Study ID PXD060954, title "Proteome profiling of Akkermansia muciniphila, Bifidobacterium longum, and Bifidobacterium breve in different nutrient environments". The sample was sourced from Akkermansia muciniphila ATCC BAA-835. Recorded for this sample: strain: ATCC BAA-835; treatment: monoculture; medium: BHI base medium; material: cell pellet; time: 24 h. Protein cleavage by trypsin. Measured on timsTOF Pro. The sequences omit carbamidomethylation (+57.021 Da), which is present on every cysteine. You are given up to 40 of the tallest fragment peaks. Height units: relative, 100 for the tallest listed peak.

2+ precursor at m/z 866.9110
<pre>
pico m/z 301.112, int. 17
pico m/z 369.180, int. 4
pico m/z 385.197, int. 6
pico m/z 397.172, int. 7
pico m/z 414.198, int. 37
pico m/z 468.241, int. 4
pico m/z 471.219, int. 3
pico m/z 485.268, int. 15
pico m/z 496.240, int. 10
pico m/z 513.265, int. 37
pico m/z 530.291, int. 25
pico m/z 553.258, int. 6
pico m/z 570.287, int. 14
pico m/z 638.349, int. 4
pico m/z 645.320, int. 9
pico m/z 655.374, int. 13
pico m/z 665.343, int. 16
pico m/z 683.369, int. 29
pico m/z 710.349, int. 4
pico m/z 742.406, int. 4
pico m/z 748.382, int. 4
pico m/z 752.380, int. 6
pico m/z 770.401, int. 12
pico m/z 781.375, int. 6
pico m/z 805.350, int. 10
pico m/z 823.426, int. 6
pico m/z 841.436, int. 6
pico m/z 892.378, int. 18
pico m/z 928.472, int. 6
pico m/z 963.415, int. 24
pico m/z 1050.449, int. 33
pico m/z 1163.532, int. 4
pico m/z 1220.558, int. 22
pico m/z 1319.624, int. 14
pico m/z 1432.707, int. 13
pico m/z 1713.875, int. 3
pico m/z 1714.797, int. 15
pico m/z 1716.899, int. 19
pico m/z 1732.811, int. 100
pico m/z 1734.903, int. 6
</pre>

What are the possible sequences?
{"GNELVGLSASCDPSAQK": "confident"}

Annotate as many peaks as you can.
y5 = 530.291, y6 +D = 645.320, y7 +C = 805.350, y8 +S = 892.378, y9 +A = 963.415, y10 +S = 1050.449, y11 +L = 1163.532, y12 +G = 1220.558, y13 +V = 1319.624, y14 +L = 1432.707, y15^2 +E = 781.375, b3 +GNE = 301.112, b4 +L = 414.198, b5 +V = 513.265, b6 +G = 570.287, b7 +L = 683.369, b8 +S = 770.401, b9 +A = 841.436, b10 +S = 928.472, b4-NH3 = 397.172, b5-NH3 = 496.240, b6-NH3 = 553.258, b9-H2O = 823.426, a5 = 485.268, a7 = 655.374, a8 = 742.406, parent = 1732.811